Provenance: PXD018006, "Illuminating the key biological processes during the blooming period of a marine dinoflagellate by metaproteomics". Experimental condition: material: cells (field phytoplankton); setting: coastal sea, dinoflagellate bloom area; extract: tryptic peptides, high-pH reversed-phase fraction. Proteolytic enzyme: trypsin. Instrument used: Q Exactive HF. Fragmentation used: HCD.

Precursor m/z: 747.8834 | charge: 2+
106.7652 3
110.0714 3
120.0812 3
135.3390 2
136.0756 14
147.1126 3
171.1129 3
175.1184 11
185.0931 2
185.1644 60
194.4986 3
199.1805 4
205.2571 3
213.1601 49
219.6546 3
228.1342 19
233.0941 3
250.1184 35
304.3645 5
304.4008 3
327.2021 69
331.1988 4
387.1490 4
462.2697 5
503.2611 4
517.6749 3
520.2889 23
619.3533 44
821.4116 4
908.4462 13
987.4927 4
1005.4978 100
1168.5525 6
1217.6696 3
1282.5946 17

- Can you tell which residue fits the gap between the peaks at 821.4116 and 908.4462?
  Gap of 87.0346 observed, consistent with residue mass 87.0320 for serine (S).

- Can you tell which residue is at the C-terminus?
  Arginine (R).

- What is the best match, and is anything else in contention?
  VINYPSSDVPFTR, 99%

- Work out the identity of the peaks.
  {"175.1184": "y1", "520.2889": "y4", "619.3533": "y5", "821.4116": "y7", "908.4462": "y8", "1005.4978": "y9", "503.2611": "y9^2", "1168.5525": "y10", "1282.5946": "y11", "213.1601": "b2", "327.2021": "b3", "987.4927": "y9-18", "185.1644": "a2", "185.0931": "internal PS", "228.1342": "internal IN", "387.1490": "internal PSSD", "120.0812": "imm. F", "136.0756": "imm. Y"}

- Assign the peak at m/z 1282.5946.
  m/z 1282.5946 is identified as y11, representing the last 11 residues (NYPSSDVPFTR), charge 1+.